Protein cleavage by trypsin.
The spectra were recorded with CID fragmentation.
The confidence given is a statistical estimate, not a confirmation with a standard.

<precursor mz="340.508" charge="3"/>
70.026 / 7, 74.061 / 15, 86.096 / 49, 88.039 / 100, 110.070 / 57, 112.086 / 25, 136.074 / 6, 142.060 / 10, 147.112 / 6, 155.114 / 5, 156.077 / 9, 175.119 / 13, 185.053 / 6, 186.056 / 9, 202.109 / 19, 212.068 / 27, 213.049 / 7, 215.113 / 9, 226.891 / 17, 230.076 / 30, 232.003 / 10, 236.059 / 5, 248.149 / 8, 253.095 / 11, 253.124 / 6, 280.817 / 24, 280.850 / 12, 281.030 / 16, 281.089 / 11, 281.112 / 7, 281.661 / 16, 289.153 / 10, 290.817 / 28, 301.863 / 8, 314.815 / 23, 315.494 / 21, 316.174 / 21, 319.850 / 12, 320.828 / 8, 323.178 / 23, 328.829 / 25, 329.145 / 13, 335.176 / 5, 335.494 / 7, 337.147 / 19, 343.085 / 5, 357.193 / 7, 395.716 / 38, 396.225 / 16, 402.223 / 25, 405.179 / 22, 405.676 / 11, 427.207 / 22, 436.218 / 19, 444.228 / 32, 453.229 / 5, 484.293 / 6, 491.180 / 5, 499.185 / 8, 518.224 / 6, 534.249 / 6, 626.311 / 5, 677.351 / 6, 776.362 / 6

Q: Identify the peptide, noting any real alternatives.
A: DNLDHLHR
Estimated probability: 90%
Close rivals: none found

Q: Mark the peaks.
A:
- immonium L/I, 86.096
- a1, 88.039
- immonium H, 110.070
- immonium R-NH3, 112.086
- y1, 175.119
- b2-H2O, 212.068
- b2-NH3, 213.049
- b2, 230.076
- y4++, 281.661
- y6++, 395.716
- y7-NH3++, 444.228
- y5, 677.351

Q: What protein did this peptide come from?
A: Oligoendopeptidase (pepF, I3R5W6), residues 278 to 285.